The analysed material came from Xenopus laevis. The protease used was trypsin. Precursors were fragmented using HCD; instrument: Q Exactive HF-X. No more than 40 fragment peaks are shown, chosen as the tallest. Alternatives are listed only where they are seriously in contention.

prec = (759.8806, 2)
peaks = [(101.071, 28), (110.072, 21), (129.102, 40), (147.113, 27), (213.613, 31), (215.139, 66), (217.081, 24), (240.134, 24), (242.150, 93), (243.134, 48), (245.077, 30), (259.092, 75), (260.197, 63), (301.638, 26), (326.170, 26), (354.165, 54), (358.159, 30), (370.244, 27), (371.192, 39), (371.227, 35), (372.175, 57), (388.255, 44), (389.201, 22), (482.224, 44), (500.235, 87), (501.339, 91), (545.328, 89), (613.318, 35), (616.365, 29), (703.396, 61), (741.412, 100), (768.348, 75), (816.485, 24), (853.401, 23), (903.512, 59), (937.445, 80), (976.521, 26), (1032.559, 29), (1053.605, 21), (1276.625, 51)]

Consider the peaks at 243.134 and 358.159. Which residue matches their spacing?
For a gap of 115.025, the match is aspartate (D), with residue mass 115.027.

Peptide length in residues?
Residues: 14.

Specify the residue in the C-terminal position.
Lysine (K)

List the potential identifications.
LEDEESLSAPSTLK 99%

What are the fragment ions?
129.102 = y1-H2O+, 147.113 = y1+, 215.139 = a2+, 243.134 = b2+, 260.197 = y2+, 358.159 = b3+, 545.328 = y5+, 616.365 = y6+, 703.396 = y7+, 816.485 = y8+, 903.512 = y9+, 1032.559 = y10+, 1276.625 = y12+

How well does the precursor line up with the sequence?
Since the calculated m/z is 759.8803, the error works out to +0.4 ppm.